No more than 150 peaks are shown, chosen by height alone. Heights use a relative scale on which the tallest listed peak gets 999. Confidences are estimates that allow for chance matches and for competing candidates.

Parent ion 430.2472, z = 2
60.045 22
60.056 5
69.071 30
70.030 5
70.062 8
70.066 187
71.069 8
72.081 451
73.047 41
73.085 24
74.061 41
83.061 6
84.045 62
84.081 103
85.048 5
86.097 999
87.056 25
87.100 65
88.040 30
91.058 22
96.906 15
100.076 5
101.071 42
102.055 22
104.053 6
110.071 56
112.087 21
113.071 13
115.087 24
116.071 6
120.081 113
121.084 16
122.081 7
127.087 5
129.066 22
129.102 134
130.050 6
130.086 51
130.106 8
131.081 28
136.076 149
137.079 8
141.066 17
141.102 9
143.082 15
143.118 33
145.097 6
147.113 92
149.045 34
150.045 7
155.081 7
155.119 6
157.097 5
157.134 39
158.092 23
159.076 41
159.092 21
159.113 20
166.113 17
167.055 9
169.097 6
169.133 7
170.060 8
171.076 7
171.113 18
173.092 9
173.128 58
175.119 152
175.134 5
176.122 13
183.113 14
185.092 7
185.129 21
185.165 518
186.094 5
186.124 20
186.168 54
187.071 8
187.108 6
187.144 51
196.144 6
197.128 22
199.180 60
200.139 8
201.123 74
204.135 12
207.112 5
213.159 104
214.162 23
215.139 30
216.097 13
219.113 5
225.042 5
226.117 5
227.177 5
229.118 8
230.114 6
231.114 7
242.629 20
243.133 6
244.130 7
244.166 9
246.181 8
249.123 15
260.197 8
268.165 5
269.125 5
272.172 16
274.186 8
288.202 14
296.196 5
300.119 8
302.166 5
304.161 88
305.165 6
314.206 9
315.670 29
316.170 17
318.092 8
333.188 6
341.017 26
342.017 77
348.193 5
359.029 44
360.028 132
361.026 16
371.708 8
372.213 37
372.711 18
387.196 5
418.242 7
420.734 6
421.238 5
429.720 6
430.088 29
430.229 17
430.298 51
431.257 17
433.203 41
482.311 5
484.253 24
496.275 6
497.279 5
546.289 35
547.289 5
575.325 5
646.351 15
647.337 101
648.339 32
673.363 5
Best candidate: VITLEER
Reliability: 95%
PTMs: none; Molecular formula: C37H66N10O13; Calculated mass: 858.4811 Da; Mass error: -1.4 ppm; Share of listed intensity explained: 52%; Observed mass: 858.480 Da; Order taken from the database: V1-I2
Annotated peaks:
* 175.119 = y(1)
* 304.161 = y(2)
* 433.203 = y(3)
* 546.289 = y(4)
* 647.337 = y(5)
* 213.159 = b(2)
* 314.206 = b(3)
* 158.092 = y(1)-NH3
* 371.708 = y(6)-H2O++
* 296.196 = b(3)-H2O
* 185.165 = a(2)
* 187.144 = int(IT-CO)
* 197.128 = int(IT-H2O)
* 215.139 = int(IT)
* 243.133 = int(LE)
* 72.081 = imm V
* 74.061 = imm T
* 84.045 = imm E-H2O
* 86.097 = imm L/I
* 102.055 = imm E
* 112.087 = imm R-NH3
* 73.085 = imm V isotope
* 85.048 = imm E-H2O isotope
* 87.100 = imm L/I isotope
* 176.122 = y(1) isotope
* 186.168 = a(2) isotope
* 214.162 = b(2) isotope
* 305.165 = y(2) isotope
* 547.289 = y(4) isotope
* 648.339 = y(5) isotope

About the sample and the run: The sample: organism: cyanobacterial consortium (Candidatus Phormidium alkaliphilum with heterotrophic bacteria); material: cell pellet; treatment: 13C-bicarbonate (2% 13C); setting: stirred photobioreactor, 16:8 h light:dark. Proteins were subjected to digestion with trypsin. Data were collected with HCD fragmentation on Q Exactive.